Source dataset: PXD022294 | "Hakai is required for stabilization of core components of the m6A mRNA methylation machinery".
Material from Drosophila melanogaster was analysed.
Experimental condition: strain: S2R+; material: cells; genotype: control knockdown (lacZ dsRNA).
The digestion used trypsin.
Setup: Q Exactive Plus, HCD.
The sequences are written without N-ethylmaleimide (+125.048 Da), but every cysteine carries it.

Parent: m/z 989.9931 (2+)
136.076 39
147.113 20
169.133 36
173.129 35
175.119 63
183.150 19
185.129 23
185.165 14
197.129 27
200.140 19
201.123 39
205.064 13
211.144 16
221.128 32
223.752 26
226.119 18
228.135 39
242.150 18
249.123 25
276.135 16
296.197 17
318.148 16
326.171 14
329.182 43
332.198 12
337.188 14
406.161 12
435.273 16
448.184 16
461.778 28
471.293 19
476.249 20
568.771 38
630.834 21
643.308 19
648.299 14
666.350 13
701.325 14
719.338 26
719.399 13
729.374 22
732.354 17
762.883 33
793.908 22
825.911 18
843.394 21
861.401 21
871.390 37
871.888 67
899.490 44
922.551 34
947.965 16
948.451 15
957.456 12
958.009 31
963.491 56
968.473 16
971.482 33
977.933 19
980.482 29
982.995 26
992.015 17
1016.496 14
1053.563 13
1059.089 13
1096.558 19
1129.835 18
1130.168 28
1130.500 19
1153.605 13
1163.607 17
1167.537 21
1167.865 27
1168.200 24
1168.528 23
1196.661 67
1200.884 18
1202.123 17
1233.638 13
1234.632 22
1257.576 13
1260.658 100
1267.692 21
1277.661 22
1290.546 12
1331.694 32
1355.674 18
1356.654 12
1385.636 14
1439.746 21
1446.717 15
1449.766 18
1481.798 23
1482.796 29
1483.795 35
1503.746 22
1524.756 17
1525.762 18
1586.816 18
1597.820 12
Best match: SLQFGDAPSLPM[+15.9949]HFFLR (0.99)
Mods: oxidation on M12
Calculated monoisotopic mass: 1977.9771 Da
Intensity explained: 34%
Bonds covered: 11 of 16
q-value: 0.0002
Precursor neutral mass: 1977.972 Da
Order taken from the database: S1-L2, S9-L10, P11-M12, H13-F14, F15-L16
Matched peaks:
- 173.129: a2
- 175.119: y1
- 201.123: b2
- 329.182: b3
- 435.273: y3
- 448.184: internal QFGD
- 476.249: b4
- 630.834: y10++
- 648.299: b6
- 666.350: y11++
- 701.325: b7-H2O
- 719.338: b7
- 719.399: y5
- 793.908: y14-CH4SO++
- 825.911: y14++
- 899.490: y7-CH4SO
- 963.491: y7
- 1016.496: b10
- 1163.607: y9
- 1196.661: y10-CH4SO
- 1260.658: y10
- 1267.692: y11-CH4SO
- 1331.694: y11
- 1439.746: y13-CH4SO
- 1446.717: y12
- 1503.746: y13
- 1586.816: y14-CH4SO